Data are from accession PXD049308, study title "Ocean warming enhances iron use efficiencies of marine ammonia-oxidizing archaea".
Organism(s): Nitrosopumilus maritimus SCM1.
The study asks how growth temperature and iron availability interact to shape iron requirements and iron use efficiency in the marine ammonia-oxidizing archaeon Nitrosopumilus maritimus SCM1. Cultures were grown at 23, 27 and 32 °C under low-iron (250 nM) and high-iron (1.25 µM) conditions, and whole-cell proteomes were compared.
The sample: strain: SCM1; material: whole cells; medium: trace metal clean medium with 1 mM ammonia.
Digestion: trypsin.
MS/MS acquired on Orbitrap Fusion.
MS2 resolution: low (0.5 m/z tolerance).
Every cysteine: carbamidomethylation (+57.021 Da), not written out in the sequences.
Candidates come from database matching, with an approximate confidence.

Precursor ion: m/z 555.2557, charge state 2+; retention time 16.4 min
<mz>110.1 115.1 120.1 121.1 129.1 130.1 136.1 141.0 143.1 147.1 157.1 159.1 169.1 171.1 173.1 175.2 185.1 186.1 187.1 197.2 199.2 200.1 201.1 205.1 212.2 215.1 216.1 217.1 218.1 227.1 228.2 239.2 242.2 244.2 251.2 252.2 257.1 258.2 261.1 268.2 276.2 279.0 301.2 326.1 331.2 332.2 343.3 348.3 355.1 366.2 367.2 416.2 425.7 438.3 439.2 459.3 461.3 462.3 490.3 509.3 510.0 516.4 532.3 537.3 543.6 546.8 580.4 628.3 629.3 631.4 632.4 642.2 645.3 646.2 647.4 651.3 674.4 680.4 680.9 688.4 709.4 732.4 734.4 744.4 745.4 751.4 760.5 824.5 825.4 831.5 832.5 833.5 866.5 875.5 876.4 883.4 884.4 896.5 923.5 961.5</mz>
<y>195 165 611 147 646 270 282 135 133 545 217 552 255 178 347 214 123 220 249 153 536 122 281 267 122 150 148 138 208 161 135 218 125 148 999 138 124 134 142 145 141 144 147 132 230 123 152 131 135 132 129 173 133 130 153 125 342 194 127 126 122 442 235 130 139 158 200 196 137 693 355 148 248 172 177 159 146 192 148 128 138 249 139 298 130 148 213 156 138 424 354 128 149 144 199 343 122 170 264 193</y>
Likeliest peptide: DYSIDGHFR
Estimated confidence: secure
Lower-ranked matches: none
Modified residues: none
Elemental formula: C49H68N14O16
Monoisotopic mass: 1108.4938 Da
Error: +2.8 ppm
Explained intensity: 28%
Bonds covered: 6 of 8
Source protein: Copper amine oxidase-like protein (Nmar_0471, A9A181)
Position in protein: 238-246
Taxon: Nitrosopumilus maritimus
Order not shown by the fragments: D1-Y2, H7-F8
Labelled peaks: imm(H) at 110.1; imm(F) at 120.1; imm(Y) at 136.1; y1-H2O at 157.1; y1 at 175.2; a2 at 251.2; b2-H2O at 261.1; b2 at 279.0; b3-H2O at 348.3; b3 at 366.2; y3 at 459.3; b4-H2O at 461.3; y4 at 516.4; y5 at 631.4; y5+i at 632.4; b6 at 651.3; y6 at 744.4; y6+i at 745.4; y7 at 831.5